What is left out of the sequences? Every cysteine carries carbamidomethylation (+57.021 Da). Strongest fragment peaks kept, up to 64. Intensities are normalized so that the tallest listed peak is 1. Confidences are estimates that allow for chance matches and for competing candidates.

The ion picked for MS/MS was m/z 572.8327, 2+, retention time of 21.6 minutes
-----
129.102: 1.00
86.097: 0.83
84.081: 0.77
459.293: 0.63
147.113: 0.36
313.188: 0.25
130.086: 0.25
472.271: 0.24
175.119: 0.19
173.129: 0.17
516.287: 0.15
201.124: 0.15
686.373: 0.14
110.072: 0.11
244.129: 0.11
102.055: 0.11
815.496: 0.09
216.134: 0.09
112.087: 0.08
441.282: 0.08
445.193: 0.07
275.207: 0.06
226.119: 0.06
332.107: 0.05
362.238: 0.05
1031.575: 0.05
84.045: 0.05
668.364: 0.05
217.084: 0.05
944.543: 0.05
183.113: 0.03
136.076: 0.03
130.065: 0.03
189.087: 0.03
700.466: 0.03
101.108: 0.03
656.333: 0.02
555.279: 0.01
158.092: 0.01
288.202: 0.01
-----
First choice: LSEDKIPSKK (firm, 99%)
Modified residues: none
Formula: C50H89N13O17
Error: +0.8 ppm
Bonds covered: 8 of 9
Observed mass: 1143.651 Da
Residues the ladder does not order: K5-I6
Identified fragments: imm E-18 (84.045) | imm K-17 (84.081) | imm L/I (86.097) | imm K (101.108) | imm E (102.055) | y1-18 (129.102) | y1-17 (130.086) | y1 (147.113) | a2 (173.129) | b2-18 (183.113) | internal SE-28 (189.087) | b2 (201.124) | internal SK (216.134) | internal SE (217.084) | internal DK (244.129) | y2 (275.207) | internal PSK (313.188) | internal SED (332.107) | y3 (362.238) | y4-18 (441.282) | b4 (445.193) | y4 (459.293) | y9^2 (516.287) | b5-18 (555.279) | b6-18 (668.364) | b6 (686.373) | y6 (700.466) | y7 (815.496) | y8 (944.543) | y9 (1031.575)

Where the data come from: This one is from Arabidopsis thaliana. The sample: strain: Col-0; material: roots; treatment: naphthyl acetic acid; dose: 5 µM; time: 3 days after treatment (17 days growth); medium: 0.3x Murashige and Skoog, 1% sucrose, liquid; extract: anti-GFP co-immunoprecipitation of crosslinked microsomes. The proteins underwent trypsin digestion. MS instrument: Q Exactive.